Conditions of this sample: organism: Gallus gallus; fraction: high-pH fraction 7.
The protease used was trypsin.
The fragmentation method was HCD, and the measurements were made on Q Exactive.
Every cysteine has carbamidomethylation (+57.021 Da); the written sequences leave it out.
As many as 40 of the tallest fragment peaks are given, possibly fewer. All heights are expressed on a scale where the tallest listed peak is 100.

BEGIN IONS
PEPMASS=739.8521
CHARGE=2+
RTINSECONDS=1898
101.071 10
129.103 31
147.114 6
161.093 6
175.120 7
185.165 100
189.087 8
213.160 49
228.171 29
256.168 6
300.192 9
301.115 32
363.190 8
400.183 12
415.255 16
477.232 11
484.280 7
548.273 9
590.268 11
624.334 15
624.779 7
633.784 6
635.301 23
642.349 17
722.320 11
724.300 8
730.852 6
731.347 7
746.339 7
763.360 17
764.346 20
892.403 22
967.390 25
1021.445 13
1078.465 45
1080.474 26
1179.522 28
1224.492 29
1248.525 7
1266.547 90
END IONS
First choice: LVSTGEEQSANSEK, secure, 99%
Modified residues: none | Bonds covered: 11 of 13 | Source protein: Spermatosis associated serine rich 2 (SPATS2, A0A8V0ZTB3) | Position in protein: 112-125 | Residues whose order the peaks leave open: L1-V2, S12-E13
Peak assignments: 185.165 = a2; 1266.547 = y12; 213.160 = b2; 1078.465 = y10; 129.103 = y1-H2O; 1179.522 = y11; 635.301 = y6; 892.403 = y8; 763.360 = y7; 1021.445 = y9; 477.232 = y4; 590.268 = y11^2; 101.071 = imm Q; 548.273 = y5; 300.192 = b3; 363.190 = y3; 189.087 = internal ST; 1248.525 = y12-H2O; 624.779 = y12-H2O^2; 746.339 = y7-NH3; 731.347 = prec-NH3^2; 633.784 = y12^2; 161.093 = internal ST-CO; 147.114 = y1; 730.852 = prec-H2O^2